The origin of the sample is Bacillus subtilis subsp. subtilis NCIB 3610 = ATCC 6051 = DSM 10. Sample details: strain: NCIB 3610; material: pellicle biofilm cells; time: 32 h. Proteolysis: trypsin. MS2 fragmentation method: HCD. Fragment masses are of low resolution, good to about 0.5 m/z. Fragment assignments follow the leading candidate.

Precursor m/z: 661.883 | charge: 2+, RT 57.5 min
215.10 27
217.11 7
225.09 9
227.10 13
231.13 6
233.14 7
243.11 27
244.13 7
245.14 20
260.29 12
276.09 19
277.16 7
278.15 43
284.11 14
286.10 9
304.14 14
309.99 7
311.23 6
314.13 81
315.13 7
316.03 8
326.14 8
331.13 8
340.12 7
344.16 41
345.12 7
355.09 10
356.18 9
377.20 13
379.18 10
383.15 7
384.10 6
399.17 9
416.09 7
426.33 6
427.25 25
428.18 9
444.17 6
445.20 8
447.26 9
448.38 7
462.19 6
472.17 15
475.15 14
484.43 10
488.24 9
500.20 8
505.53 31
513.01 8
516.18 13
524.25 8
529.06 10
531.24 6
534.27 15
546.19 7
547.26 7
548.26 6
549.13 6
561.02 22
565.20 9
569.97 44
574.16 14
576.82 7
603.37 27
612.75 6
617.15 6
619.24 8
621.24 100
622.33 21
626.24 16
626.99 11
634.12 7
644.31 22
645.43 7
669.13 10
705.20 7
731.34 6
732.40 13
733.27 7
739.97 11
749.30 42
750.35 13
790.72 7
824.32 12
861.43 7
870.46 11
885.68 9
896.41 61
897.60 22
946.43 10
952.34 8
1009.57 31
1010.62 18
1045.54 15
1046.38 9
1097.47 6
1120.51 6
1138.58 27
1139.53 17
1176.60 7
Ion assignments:
278.15 y2 +MK
377.20 y3 +V
524.25 y4 +F
621.24 y5 +P
749.30 y6 +K
896.41 y7 +F
1009.57 y8 +L
505.53 y8^2
1138.58 y9 +E
569.97 y9^2
314.13 b3 +ALE
427.25 b4 +L
574.16 b5 +F
946.43 b8 +KPF
1045.54 b9 +V
1176.60 b10 +M
731.34 y6-18
732.40 y6-17
1120.51 y9-18
286.10 a3
399.17 a4
428.18 b4 13C
622.33 y5 13C
733.27 y6-17 13C
750.35 y6 13C
897.60 y7 13C
1010.62 y8 13C
1046.38 b9 13C
1139.53 y9 13C
Match: ALELFKPFVMK (99%)
Modifications: none
Formula: C65H103N13O14S
Matched intensity: 49%
Bonds covered: 9 of 10
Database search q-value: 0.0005
Protein: DNA-directed RNA polymerase subunit beta' (rpoC, P37871)
Location: 362-372